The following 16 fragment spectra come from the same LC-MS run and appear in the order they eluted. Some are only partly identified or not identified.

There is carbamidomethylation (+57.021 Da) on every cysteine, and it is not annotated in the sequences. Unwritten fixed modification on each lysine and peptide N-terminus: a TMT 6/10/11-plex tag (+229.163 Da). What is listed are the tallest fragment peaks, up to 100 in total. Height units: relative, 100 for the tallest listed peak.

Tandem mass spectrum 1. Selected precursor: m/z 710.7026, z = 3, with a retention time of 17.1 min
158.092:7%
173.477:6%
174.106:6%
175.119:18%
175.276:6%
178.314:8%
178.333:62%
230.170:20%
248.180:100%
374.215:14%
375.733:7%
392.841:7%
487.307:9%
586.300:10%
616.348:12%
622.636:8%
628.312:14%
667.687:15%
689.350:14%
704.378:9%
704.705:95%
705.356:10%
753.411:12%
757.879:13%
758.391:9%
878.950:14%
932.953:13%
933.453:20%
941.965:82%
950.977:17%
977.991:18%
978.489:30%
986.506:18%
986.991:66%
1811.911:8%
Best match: no confident match

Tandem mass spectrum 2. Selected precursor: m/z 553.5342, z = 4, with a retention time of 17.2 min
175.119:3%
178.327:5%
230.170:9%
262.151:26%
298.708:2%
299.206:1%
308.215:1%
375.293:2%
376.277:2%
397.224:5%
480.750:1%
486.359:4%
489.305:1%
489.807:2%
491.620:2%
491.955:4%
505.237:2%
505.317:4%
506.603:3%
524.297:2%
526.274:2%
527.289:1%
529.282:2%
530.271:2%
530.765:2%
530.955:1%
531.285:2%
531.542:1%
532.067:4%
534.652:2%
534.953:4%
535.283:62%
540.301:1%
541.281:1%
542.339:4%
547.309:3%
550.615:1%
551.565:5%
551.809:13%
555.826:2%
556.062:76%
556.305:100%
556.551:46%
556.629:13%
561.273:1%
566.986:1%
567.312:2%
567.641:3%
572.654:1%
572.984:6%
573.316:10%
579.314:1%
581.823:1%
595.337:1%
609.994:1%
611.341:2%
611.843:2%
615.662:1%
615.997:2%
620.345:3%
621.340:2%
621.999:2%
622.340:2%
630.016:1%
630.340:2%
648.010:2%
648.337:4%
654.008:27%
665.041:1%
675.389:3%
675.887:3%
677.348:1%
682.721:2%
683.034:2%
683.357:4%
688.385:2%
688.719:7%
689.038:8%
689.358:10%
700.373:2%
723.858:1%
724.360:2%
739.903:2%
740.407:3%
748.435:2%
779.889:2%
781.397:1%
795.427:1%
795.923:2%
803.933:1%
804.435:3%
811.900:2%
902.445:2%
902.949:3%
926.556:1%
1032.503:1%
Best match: not identified

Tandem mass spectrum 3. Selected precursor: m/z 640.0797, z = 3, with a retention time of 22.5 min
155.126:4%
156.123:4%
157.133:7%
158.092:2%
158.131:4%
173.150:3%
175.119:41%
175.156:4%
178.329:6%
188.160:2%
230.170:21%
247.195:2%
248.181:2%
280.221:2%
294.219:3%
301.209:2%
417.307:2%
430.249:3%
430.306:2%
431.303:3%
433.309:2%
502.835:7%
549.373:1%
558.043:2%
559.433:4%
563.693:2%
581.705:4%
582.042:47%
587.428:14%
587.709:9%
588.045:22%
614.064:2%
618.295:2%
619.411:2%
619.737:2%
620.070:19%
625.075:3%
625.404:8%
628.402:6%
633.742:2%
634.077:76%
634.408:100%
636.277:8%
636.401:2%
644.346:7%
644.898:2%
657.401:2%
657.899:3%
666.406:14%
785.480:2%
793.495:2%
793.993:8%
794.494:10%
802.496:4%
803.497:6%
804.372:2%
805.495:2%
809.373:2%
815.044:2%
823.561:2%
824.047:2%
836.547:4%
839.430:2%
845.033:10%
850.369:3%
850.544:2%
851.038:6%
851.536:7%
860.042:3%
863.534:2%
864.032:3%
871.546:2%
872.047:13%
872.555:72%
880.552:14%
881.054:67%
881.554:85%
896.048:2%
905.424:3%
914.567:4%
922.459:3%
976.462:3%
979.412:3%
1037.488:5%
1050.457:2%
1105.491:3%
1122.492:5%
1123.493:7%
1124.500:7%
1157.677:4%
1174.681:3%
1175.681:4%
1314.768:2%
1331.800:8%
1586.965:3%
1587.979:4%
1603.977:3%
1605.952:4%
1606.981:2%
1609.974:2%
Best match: no reliable match

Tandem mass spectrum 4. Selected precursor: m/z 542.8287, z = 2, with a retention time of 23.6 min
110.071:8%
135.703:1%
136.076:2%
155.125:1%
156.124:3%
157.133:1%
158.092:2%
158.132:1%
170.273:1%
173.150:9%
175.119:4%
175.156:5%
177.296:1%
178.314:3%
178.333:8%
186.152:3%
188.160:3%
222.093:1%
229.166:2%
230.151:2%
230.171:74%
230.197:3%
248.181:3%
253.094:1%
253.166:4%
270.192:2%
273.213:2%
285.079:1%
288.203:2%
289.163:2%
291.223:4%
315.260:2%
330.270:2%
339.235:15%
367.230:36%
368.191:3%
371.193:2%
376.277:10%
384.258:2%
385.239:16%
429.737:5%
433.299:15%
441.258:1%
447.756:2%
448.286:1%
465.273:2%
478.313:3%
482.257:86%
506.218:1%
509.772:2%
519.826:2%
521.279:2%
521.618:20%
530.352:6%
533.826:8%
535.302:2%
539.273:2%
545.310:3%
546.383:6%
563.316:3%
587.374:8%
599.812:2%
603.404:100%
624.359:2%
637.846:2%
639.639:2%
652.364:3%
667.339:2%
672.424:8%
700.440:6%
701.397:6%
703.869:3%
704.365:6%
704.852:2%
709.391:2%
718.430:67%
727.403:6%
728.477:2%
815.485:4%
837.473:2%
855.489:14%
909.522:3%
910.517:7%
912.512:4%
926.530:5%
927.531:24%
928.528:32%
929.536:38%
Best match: none found

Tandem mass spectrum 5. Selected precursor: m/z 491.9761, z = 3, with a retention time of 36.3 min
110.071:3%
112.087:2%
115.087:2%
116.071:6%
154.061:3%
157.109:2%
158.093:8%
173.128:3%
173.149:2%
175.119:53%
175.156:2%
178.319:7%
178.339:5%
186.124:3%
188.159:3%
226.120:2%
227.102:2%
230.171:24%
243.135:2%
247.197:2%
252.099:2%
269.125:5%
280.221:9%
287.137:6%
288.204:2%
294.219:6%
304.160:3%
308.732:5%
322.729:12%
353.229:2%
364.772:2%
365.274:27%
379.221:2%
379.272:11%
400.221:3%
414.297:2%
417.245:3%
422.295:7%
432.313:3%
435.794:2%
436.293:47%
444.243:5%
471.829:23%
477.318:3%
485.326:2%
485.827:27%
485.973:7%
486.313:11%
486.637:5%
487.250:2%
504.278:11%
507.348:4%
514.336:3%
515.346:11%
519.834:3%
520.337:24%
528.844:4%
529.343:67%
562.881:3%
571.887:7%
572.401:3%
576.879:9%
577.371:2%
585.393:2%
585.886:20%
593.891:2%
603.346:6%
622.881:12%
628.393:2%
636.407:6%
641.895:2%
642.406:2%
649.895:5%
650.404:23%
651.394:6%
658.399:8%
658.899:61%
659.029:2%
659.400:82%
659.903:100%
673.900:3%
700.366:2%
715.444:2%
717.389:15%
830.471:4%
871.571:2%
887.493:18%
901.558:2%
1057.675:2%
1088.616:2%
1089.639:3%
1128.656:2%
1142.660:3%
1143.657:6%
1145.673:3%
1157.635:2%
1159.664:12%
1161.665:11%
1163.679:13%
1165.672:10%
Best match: no peptide assigned

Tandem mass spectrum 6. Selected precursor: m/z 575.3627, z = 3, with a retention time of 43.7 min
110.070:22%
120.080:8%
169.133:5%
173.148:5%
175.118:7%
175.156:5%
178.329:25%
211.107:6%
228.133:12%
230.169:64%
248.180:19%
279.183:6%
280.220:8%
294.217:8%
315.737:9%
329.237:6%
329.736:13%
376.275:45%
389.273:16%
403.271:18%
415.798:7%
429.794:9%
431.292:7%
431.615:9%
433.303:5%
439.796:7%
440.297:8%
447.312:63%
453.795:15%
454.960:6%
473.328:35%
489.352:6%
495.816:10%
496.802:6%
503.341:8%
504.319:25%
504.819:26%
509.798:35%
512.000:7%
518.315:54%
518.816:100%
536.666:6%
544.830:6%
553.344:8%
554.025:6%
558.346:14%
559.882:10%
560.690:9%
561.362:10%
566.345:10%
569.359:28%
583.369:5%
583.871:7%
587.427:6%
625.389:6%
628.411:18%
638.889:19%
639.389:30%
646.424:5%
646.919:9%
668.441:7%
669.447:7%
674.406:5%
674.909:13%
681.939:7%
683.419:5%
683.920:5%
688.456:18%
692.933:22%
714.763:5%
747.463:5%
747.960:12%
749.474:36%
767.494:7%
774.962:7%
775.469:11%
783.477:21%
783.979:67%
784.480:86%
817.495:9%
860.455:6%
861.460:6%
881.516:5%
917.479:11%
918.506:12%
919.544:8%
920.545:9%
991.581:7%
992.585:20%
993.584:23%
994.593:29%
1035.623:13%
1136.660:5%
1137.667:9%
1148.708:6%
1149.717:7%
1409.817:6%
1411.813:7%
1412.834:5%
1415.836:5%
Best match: no reliable match

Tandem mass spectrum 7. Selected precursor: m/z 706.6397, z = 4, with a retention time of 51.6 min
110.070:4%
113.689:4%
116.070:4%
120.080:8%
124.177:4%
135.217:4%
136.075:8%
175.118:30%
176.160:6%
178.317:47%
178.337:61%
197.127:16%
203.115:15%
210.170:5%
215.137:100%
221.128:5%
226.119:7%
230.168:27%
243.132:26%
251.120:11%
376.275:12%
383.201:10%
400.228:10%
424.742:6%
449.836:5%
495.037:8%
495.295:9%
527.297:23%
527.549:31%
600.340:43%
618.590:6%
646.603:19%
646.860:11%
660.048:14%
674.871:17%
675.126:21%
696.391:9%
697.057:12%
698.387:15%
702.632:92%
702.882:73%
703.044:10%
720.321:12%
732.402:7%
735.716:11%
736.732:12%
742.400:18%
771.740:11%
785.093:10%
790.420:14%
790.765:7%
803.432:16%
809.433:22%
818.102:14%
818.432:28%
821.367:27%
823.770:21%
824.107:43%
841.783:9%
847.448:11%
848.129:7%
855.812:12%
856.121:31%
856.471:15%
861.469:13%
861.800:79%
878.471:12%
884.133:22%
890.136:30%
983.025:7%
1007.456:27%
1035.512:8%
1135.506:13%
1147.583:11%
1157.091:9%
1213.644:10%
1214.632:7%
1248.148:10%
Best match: no reliable match

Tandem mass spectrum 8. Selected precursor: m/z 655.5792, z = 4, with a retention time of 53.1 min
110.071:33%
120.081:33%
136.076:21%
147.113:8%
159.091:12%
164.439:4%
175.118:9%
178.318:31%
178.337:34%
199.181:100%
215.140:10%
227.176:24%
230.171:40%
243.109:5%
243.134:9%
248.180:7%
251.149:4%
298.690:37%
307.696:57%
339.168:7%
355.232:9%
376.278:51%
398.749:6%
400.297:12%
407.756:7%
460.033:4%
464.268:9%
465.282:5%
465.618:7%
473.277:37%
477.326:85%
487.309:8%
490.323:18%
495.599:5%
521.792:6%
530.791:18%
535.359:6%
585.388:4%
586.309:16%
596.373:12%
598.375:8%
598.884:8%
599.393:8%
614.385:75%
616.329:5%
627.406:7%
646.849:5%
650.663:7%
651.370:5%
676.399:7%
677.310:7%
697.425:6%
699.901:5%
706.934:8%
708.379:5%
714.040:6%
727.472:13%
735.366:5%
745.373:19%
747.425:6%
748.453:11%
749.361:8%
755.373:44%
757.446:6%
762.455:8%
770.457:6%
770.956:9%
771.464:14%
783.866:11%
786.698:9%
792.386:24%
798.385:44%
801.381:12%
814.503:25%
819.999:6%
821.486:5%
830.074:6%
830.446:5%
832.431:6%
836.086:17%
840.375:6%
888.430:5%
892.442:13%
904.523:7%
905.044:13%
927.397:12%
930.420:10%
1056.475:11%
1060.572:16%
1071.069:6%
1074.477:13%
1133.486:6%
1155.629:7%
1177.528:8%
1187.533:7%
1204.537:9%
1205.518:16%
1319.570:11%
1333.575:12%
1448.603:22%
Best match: unknown

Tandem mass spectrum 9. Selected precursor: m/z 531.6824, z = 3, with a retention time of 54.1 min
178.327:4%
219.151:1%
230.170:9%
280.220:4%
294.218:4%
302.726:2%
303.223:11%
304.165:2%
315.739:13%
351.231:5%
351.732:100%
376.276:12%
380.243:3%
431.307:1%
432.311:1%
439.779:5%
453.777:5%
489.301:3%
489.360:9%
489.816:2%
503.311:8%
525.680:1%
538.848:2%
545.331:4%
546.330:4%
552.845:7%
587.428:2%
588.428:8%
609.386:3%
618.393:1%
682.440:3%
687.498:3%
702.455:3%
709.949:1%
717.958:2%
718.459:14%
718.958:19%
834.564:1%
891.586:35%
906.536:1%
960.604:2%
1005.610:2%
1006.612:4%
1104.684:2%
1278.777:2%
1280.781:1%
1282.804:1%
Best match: unknown

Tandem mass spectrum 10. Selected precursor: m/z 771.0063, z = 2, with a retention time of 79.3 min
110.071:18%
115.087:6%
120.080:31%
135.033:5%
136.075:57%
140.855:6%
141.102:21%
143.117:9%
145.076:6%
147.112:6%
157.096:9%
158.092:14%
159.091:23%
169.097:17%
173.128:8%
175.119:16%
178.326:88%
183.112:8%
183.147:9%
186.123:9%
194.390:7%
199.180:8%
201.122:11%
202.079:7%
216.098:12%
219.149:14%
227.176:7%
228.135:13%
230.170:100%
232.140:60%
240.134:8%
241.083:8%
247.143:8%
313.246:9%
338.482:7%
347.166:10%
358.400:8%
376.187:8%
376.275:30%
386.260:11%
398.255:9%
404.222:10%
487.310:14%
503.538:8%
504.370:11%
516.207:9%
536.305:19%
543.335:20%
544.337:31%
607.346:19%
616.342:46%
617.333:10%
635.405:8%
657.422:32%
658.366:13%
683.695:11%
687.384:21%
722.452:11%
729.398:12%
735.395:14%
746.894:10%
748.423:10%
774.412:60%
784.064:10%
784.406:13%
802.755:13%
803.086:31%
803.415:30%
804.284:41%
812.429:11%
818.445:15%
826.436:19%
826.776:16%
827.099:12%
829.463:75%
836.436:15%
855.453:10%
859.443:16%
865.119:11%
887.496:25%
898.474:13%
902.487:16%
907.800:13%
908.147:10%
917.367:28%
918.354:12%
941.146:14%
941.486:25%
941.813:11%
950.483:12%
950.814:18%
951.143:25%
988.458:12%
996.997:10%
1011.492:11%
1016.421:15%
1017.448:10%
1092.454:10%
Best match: no reliable match

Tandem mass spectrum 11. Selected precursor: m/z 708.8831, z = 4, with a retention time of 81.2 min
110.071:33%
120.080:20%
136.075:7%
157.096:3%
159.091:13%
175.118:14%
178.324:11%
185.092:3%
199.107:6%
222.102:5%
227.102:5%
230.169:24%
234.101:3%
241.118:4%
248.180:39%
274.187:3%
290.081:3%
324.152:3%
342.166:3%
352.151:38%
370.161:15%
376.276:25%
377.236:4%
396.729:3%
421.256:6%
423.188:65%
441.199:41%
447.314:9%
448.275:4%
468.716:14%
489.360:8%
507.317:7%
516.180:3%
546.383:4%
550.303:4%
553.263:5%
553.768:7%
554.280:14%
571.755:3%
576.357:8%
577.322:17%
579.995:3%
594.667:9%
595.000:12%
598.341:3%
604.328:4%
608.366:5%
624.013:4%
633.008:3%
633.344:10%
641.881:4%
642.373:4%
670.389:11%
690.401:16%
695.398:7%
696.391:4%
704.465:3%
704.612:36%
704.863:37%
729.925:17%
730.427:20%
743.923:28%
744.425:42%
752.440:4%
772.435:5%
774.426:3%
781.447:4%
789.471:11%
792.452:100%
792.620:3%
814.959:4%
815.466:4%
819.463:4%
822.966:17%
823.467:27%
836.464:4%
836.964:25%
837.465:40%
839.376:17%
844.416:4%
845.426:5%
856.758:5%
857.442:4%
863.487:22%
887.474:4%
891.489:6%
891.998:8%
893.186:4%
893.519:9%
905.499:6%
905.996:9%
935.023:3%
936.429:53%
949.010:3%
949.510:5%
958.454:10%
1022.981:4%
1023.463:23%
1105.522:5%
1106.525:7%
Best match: not identified

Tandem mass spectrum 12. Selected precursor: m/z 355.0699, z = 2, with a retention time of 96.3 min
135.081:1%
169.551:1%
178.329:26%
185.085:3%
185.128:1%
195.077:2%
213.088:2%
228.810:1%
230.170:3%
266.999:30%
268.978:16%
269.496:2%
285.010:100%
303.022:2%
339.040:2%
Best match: no reliable match

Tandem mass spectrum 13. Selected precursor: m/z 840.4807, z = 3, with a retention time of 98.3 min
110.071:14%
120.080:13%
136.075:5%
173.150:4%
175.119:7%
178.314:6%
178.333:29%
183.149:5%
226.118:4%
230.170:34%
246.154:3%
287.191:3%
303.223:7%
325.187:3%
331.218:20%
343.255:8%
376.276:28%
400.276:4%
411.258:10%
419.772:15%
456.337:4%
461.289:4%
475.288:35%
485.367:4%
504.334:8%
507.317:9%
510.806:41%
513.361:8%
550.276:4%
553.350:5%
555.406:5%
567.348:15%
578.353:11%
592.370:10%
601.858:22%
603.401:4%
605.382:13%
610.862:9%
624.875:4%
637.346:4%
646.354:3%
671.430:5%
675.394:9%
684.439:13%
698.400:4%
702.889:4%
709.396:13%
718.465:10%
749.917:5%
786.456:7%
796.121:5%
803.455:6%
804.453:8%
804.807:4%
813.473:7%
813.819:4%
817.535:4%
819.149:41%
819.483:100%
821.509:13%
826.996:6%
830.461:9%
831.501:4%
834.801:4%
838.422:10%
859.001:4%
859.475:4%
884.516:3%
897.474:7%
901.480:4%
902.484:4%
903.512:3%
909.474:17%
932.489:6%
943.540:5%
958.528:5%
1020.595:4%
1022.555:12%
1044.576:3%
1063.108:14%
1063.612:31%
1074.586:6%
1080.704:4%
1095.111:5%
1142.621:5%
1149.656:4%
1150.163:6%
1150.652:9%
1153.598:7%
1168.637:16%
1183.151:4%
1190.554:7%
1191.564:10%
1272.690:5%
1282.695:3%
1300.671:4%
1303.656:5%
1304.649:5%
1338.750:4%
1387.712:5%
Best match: no reliable match
Some peaks fit a peptide that may have been co-isolated: LGGTIDDCELVEGLVLTQK/3 at m/z 840.13, with y1 376.276, b2 400.276, y2 504.334, y3 605.382, b5 671.430, y4 718.465, b6 786.456, y5 817.535, b7 901.480, b9 1190.554

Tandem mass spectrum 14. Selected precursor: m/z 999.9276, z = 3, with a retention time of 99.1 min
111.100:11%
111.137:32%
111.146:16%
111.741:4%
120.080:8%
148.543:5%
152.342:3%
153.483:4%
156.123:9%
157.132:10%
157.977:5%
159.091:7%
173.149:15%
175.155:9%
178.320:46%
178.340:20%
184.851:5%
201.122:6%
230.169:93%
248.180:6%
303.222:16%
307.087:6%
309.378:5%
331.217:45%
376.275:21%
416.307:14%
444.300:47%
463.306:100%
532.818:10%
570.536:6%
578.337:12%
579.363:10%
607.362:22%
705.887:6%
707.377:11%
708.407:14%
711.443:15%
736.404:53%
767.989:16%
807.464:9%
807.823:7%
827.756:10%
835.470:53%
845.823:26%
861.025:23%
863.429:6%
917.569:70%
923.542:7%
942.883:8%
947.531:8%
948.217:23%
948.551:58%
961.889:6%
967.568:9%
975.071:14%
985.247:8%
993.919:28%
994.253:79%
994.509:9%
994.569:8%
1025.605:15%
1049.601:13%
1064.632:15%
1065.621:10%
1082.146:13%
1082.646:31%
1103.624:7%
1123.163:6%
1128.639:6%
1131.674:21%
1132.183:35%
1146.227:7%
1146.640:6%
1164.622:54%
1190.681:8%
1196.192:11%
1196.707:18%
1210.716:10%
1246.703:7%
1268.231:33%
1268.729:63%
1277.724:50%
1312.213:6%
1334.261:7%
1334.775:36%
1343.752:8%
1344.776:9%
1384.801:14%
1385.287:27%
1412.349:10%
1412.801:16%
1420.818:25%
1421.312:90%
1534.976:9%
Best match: no confident match

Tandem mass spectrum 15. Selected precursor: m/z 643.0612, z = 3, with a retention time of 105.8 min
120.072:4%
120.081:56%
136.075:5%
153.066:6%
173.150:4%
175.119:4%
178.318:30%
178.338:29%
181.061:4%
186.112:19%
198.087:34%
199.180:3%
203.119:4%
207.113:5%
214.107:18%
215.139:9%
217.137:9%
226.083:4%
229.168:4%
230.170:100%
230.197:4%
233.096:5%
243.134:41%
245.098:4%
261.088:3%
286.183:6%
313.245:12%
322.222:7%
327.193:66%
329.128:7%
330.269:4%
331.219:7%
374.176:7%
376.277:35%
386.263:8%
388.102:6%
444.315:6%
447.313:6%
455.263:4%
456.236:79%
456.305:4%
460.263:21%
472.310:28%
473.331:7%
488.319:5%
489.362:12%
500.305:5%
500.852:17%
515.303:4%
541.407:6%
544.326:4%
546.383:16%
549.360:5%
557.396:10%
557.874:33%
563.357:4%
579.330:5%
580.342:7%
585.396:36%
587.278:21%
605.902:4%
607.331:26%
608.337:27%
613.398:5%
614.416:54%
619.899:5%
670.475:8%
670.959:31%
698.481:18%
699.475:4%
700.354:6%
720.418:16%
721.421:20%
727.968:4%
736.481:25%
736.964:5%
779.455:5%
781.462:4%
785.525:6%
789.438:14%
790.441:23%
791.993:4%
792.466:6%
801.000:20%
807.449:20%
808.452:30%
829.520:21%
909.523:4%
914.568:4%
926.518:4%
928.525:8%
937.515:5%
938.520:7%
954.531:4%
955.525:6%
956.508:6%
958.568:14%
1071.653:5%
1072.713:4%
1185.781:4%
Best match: no peptide assigned

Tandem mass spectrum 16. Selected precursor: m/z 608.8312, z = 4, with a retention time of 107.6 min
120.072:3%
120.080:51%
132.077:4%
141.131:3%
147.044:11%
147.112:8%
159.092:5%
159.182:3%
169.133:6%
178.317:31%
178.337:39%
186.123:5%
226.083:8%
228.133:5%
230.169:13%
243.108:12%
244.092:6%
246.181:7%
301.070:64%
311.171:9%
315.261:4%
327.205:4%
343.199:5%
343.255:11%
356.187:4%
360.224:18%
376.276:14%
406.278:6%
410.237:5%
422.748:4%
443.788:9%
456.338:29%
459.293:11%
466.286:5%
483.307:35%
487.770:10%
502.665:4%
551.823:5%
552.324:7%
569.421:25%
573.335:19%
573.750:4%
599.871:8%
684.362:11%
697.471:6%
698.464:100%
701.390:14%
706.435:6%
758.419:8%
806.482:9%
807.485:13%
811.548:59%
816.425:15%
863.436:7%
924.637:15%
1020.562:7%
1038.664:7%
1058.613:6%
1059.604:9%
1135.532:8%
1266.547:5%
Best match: unknown

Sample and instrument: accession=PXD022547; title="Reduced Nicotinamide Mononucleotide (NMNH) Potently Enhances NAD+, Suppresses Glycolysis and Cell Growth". Taxon: Homo sapiens. Proteins were digested with trypsin. The mass spectrometer used was Orbitrap Fusion Lumos, with HCD as the fragmentation method.